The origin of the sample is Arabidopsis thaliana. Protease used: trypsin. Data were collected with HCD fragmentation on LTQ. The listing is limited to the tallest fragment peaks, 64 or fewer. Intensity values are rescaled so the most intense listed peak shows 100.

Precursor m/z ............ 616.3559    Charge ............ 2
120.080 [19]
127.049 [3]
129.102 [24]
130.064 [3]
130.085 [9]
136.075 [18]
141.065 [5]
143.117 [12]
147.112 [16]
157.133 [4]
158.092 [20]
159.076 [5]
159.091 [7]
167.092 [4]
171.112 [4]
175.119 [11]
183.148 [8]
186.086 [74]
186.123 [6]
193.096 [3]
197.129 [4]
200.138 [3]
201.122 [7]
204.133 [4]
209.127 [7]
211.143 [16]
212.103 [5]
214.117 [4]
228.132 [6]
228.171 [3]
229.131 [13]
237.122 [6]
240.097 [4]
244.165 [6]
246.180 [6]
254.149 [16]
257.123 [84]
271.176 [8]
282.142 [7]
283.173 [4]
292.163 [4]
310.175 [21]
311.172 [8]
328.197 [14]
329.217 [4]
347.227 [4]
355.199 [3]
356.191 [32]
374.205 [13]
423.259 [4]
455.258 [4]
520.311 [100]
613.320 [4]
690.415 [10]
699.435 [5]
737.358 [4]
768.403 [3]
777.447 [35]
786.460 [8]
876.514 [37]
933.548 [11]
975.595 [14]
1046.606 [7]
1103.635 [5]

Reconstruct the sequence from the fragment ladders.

The precursor appears at m/z 616.3559 with charge 2+; its neutral mass is 1230.697 Da.

Starting from water plus a proton (19.018), the y series reads from the C-terminus:
y1 147.112: +128.094 = K
y2 310.175: +163.063 = Y
y3 423.259: +113.084 = L/I
y4 520.311: +97.052 = P
y6 690.415: +170.104 = possibly A + V, or G + L/I (order not shown)
y7 777.447: +87.032 = S
y8 876.514: +99.067 = V
y? 1103.635: +227.121 = possibly A + R, or L/I + N, or Q + V (order not shown)
From: last y ion; to: whole peptide (MH+); difference: 128.07 = A with the terminal +57.02

Reading the b ions from the N-terminus, with a proton (1.007) as the start:
b2 186.086: +185.079 = possibly A + N, or G + Q (order not shown)
b3 257.123: +71.037 = A
b4 356.191: +99.068 = V
b5 455.258: +99.067 = V

The complement of y 1103.635 lies 57.01 from b 186.086: G

Together the steps give (cam)-AGAVVS[170.104]PLYK, with each open stretch written as its mass. L = Leu or Ile.

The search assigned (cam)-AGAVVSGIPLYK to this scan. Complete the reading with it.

Gap 170.104 -> GI (170.106)
Its calculated mass is 1230.697 Da, and the precursor gives 1230.697.

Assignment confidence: 85%
Fragment ions: 147.11 y1 +K, 310.18 y2 +Y, 423.26 y3 +L, 520.31 y4 +P, 690.42 y6 +GI, 777.45 y7 +S, 876.51 y8 +V, 1103.64 y11 +GAV, 186.09 b2 +(cam)-AG, 257.12 b3 +A, 356.19 b4 +V, 455.26 b5 +V, 129.10 y1-H2O, 130.09 y1-NH3, 292.16 y2-H2O, 158.09 a2, 229.13 a3, 328.20 a4, 143.12 int AV-CO, 171.11 int AV, 183.15 int IP-CO, 211.14 int IP, 228.13 int GAV, 374.21 int PLY, 136.08 immonium Y